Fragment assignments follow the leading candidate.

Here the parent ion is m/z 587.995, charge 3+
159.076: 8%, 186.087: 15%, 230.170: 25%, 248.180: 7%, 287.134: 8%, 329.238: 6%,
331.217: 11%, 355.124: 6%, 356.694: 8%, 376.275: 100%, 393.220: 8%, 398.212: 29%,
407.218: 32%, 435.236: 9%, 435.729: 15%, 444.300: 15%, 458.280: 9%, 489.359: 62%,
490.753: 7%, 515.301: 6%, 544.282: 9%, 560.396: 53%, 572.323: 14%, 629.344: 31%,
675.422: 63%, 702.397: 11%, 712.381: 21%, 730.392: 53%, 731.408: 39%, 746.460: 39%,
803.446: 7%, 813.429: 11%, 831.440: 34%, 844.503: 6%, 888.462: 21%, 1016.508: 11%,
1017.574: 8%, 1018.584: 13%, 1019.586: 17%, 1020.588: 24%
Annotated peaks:
376.275	y1
489.359	y2
560.396	y3
675.422	y4
746.460	y5
329.238	b1
458.280	b2
515.301	b3
572.323	b4
629.344	b5
730.392	b6
831.440	b7
888.462	b8
712.381	b6-H2O
813.429	b7-H2O
702.397	a6
803.446	a7
159.076	int. GT
186.087	int. GQ
287.134	int. TGQ
230.170	tag ion
ID: [TMT6plex]-VEGGGTTGQADAIK[TMT6plex]
Est. probability: 0.99
PTMs: a TMT 6/10/11-plex tag on the N-terminus and a TMT 6/10/11-plex tag on K14
Elemental formula: C69[13C]8H130N18[15N]2O26
Theoretical neutral mass: 1760.9674 Da
Share of listed intensity explained: 68%
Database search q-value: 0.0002
Taxon: Chaetomium thermophilum
Residues the ladder does not order: none

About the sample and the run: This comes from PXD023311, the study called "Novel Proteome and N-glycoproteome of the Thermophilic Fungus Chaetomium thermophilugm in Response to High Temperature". Material from Thermochaetoides thermophila was analysed. Protease used: trypsin. Data were collected with HCD fragmentation on Q Exactive Plus.